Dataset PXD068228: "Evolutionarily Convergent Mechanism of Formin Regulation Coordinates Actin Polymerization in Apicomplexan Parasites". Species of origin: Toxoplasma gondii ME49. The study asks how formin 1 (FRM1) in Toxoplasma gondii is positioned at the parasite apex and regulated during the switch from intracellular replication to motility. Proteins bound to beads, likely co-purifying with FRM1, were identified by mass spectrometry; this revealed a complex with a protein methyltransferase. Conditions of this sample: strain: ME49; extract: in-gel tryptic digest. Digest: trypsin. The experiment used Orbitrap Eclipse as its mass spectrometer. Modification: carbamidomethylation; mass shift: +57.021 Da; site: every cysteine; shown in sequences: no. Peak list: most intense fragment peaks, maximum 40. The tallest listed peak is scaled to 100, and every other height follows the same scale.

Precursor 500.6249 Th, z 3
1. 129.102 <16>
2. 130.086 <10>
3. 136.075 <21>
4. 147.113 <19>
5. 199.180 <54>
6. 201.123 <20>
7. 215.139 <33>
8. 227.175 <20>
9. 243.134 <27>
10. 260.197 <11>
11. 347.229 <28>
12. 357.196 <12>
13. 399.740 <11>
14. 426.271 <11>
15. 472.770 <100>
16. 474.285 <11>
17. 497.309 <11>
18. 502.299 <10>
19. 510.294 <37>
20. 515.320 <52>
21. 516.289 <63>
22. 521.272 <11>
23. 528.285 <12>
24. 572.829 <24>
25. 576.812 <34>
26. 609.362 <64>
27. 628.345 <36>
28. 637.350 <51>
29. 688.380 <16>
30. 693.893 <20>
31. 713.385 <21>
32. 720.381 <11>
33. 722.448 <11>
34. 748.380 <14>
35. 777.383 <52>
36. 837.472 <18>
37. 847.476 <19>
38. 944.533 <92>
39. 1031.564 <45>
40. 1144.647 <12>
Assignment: ILELSPGLRPYGGK - 99%
Mods: none | Formula: C69H114N18O19 | Monoisotopic mass: 1498.8508 Da | Error: +1.4 ppm | Backbone bonds with an ion: 8 of 13 | Protein's organism: Toxoplasma gondii | Precursor neutral mass: 1498.853 Da | Order not fixed by the main ion series: G7-R9, P10-G13
Ions assigned: [(129.102, "y1-H2O"), (130.086, "y1-NH3"), (136.075, "imm(Y)"), (147.113, "y1"), (199.180, "a2"), (201.123, "int. LS"), (215.139, "int. LE-CO"), (227.175, "b2"), (243.134, "int. LE"), (472.770, "y9 2+"), (516.289, "y10 2+"), (521.272, "y5"), (572.829, "y11 2+"), (628.345, "y12-H2O 2+"), (637.350, "y12 2+"), (693.893, "y13 2+"), (847.476, "y8"), (944.533, "y9"), (1031.564, "y10"), (1144.647, "y11")]